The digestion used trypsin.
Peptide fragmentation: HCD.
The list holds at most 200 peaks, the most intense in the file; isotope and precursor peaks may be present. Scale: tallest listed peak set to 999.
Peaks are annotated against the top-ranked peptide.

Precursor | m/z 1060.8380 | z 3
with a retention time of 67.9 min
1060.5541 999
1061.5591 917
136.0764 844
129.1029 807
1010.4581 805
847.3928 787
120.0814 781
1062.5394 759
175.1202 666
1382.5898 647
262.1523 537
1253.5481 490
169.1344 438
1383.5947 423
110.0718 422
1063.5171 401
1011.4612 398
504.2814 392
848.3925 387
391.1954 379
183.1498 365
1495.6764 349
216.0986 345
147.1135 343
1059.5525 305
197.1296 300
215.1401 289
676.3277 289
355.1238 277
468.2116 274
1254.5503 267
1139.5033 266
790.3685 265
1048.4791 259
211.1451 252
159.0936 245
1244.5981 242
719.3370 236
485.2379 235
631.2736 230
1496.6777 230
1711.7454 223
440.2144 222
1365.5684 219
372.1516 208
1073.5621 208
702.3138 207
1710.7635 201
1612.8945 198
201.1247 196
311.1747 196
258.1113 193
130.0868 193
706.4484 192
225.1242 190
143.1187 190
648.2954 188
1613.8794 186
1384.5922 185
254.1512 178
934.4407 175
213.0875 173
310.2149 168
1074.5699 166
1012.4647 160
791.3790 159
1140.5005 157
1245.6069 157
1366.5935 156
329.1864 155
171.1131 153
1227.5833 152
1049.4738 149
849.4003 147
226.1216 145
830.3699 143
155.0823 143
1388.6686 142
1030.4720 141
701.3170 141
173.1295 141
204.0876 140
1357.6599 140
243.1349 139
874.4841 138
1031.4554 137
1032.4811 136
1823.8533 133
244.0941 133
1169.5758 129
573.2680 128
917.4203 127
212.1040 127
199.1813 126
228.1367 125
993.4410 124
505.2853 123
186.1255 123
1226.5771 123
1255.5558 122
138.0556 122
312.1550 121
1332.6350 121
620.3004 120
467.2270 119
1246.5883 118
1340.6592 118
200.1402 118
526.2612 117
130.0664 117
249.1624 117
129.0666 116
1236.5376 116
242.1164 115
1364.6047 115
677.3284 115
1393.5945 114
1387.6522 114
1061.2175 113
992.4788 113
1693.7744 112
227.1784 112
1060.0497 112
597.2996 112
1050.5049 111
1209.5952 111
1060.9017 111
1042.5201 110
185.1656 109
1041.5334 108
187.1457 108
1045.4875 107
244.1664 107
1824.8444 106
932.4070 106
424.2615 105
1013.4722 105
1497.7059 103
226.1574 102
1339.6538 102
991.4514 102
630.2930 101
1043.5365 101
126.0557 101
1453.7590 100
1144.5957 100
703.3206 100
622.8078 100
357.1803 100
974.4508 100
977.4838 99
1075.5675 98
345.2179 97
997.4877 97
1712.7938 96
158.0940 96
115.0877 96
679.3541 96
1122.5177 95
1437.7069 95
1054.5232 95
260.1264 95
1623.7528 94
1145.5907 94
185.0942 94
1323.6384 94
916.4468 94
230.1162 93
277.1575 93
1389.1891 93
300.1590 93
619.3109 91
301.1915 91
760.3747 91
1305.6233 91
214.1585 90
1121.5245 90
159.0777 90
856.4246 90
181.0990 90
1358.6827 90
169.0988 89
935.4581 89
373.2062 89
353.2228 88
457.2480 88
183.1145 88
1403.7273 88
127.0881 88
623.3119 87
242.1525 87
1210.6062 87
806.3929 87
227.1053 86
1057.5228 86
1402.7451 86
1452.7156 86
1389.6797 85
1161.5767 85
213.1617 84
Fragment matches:
175.1202  y1
262.1523  y2
391.1954  y3
504.2814  y4
619.3109  y5
676.3277  y6
790.3685  y7
847.3928  y8
1010.4581  y9
1139.5033  y10
1253.5481  y11
1382.5898  y12
1495.6764  y13
1623.7528  y14
1710.7635  y15
1823.8533  y16
258.1113  b2
372.1516  b3
485.2379  b4
648.2954  b5
719.3370  b6
934.4407  b8
991.4514  b9
1048.4791  b10
1244.5981  b12
158.0940  y1-NH3
830.3699  y8-NH3
993.4410  y9-NH3
1365.5684  y12-NH3
355.1238  b3-NH3
467.2270  b4-H2O
468.2116  b4-NH3
630.2930  b5-H2O
631.2736  b5-NH3
702.3138  b6-NH3
1030.4720  b10-H2O
1031.4554  b10-NH3
1226.5771  b12-H2O
1227.5833  b12-NH3
1339.6538  b13-H2O
1340.6592  b13-NH3
1453.7590  b14-NH3
230.1162  a2
127.0881  internal GP-CO
155.0823  internal GP
159.0777  internal AS
169.1344  internal PV-CO
173.1295  internal LS-CO
183.1145  internal LS-H2O
185.1656  internal VI-CO
197.1296  internal PV
199.1813  internal IL-CO
200.1402  internal NL-CO
201.1247  internal LS
212.1040  internal GGP
213.1617  internal VI
215.1401  internal IE-CO
216.0986  internal SQ
225.1242  internal IE-H2O
227.1784  internal IL
228.1367  internal NL
242.1525  internal QI
243.1349  internal IE
244.0941  internal EN
249.1624  internal LY-CO
254.1512  internal GPV
277.1575  internal LY
310.2149  internal PVI
311.1747  internal GGPV
329.1864  internal LSQ
357.1803  internal ENL
136.0764  Imm-Y
505.2853  y4 isotope
677.3284  y6 isotope
703.3206  b6-NH3 isotope
791.3790  y7 isotope
848.3925  y8 isotope
849.4003  y8 2nd isotope
1011.4612  y9 isotope
1012.4647  y9 2nd isotope
1013.4722  y9 3rd isotope
1049.4738  b10 isotope
1140.5005  y10 isotope
1245.6069  b12 isotope
1254.5503  y11 isotope
1255.5558  y11 2nd isotope
1383.5947  y12 isotope
1384.5922  y12 2nd isotope
1496.6777  y13 isotope
1824.8444  y16 isotope
Possible peptides:
1. QENLYASQGGPVILSQIENEYGNGDIESR - 99%
Mods: none | Elemental formula: C135H210N38O51 | Monoisotopic mass: 3179.5007 Da | Intensity explained: 53% | Cleavages seen: 25 of 28 | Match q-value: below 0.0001 | Precursor neutral mass: 3179.492 Da | Order not fixed by the main ion series: Q1-E2, S7-Q8, P11-V12